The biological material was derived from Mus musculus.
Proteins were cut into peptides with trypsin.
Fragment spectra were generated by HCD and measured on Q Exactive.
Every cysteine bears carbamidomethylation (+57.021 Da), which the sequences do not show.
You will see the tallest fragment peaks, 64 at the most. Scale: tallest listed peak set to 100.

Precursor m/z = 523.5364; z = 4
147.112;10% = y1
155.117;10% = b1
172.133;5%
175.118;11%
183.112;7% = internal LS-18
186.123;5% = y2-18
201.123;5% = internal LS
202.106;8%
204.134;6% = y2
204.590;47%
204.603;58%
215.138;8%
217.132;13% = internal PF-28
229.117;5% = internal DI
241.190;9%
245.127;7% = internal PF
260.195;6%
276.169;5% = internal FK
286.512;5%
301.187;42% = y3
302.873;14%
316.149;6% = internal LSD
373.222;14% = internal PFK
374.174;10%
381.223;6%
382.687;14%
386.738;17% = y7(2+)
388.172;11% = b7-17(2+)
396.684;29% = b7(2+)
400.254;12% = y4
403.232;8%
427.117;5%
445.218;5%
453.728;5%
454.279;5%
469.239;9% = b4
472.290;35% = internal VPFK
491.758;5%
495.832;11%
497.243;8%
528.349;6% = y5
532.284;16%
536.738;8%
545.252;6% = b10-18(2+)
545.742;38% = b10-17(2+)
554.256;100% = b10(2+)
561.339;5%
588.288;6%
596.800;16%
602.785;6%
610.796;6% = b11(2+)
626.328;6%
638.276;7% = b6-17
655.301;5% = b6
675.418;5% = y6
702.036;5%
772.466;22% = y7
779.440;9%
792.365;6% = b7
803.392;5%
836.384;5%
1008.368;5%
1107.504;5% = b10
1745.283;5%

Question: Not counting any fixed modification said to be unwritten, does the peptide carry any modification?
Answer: Yes, record an acetaldehyde adduct on the N-terminus.

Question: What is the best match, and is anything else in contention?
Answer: (+26.02)-KAQDEGHLSDIVPFKVPGK (85%)

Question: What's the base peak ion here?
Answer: m/z 554.256 is b10(2+): the first 10 residues (KAQDEGHLSD), charge 2+.

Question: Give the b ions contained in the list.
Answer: b1, b4, b6, b7, b10 and b11.

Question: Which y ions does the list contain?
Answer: y1, y2, y3, y4, y5, y6 and y7.